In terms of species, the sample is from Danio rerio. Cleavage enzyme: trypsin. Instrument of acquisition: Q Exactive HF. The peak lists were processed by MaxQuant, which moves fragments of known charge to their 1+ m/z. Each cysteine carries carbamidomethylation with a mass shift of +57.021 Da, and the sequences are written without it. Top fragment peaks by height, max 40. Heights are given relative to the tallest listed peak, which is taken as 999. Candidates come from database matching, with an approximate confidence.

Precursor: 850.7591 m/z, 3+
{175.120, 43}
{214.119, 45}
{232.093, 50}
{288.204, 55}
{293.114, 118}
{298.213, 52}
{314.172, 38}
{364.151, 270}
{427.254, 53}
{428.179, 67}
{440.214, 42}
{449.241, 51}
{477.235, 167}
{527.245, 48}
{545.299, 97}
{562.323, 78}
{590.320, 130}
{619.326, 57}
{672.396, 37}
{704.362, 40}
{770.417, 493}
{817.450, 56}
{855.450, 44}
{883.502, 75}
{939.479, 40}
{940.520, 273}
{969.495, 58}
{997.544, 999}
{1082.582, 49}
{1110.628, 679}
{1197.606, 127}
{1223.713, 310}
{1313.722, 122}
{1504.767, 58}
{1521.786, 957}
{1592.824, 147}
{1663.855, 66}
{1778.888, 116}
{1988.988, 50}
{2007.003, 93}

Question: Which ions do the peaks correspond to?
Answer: {"y1 +R": 175.120, "y2 +I": 288.204, "y5 +MAE": 619.326, "y7 +HV": 855.450, "y8 +N": 969.495, "y9 +L": 1082.582, "y10 +D": 1197.606, "y13 +PQV": 1521.786, "y14 +A": 1592.824, "y15 +A": 1663.855, "y16 +D": 1778.888, "y17^2 +V": 939.479, "y18 +E": 2007.003, "b3 +SGS": 232.093, "y12-17^2": 704.362, "y13-17": 1504.767, "y18-18": 1988.988, "b5-17": 428.179, "b6-17": 527.245, "int AEI": 314.172, "int PQVD": 440.214}

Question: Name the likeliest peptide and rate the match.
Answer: SGSVNVEVDAAPQVDLNHVMAEIR
Est. probability: 99%

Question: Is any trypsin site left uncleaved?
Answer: There are none.

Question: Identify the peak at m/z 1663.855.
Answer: The ion y15 gives the peak at m/z 1663.855; it corresponds to the last 15 residues (AAPQVDLNHVMAEIR), charge 1+.